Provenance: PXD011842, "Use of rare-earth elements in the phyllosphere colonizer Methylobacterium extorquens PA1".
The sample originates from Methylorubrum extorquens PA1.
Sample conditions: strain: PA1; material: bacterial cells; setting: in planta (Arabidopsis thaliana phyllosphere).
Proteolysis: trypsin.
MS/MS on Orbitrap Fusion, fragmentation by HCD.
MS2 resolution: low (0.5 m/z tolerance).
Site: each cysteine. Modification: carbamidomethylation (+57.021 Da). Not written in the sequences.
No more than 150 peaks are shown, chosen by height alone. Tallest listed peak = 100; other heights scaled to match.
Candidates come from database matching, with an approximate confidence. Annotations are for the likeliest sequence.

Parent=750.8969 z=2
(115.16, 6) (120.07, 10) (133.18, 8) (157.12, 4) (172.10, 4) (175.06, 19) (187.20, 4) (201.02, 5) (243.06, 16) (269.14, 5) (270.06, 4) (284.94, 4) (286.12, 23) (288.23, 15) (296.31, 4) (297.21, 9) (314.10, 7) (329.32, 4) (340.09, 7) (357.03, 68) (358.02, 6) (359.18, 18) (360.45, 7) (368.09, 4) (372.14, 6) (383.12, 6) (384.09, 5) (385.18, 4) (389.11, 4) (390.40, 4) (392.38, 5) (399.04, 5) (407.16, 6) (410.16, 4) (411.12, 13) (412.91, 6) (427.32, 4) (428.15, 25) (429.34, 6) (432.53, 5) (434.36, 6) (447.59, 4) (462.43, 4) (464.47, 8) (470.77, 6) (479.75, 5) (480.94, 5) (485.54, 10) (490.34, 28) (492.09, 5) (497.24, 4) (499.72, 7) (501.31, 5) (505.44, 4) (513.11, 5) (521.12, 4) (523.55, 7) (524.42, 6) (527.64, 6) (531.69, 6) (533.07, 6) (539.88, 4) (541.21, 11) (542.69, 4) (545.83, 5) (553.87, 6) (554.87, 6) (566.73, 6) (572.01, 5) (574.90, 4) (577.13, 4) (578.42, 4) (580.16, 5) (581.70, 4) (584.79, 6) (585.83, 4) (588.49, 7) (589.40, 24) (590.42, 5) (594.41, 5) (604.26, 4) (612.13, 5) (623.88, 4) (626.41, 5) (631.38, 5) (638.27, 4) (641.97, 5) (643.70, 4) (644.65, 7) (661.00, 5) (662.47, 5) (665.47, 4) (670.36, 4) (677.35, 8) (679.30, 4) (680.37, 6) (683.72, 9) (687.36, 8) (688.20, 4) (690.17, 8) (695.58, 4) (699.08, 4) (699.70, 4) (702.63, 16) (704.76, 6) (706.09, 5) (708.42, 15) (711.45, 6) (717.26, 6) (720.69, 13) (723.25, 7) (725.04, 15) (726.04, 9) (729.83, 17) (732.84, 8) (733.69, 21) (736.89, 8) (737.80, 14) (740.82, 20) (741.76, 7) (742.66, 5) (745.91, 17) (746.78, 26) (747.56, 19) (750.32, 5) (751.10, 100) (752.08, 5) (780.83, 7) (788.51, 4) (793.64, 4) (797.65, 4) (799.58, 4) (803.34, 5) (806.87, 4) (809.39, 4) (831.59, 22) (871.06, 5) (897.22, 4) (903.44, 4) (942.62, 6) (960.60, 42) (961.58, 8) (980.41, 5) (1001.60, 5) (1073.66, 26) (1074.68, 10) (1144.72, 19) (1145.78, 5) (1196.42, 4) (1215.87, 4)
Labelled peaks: 175.06 -> y1; 288.23 -> y2; 359.18 -> y3; 490.34 -> y4; 589.40 -> y5; 831.59 -> y7; 960.60 -> y8; 1073.66 -> y9; 1144.72 -> y10; 115.16 -> b1; 172.10 -> b2; 286.12 -> b3; 357.03 -> b4; 428.15 -> b5; 541.21 -> b6; 670.36 -> b7; 157.12 -> y1-H2O; 269.14 -> b3-NH3; 340.09 -> b4-NH3; 410.16 -> b5-H2O; 411.12 -> b5-NH3; 358.02 -> b4 isotope; 429.34 -> b5 isotope; 590.42 -> y5 isotope; 961.58 -> y8 isotope; 1074.68 -> y9 isotope; 1145.78 -> y10 isotope
Candidates:
1) [Carbamyl]-AGNAALEEIVMAIR	high, 85%
2) other	very low, 15%
Theoretical neutral mass: 1499.7766 Da
Precursor mass error: +1.8 ppm
Share of listed intensity explained: 32%
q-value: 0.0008
Source protein: 2-isopropylmalate synthase (leuA, A0A2N9AQT8)
Residues: 243-256
Organism: Methylorubrum extorquens
Neutral mass: 1499.779 Da
Order not shown by the fragments: E8-I9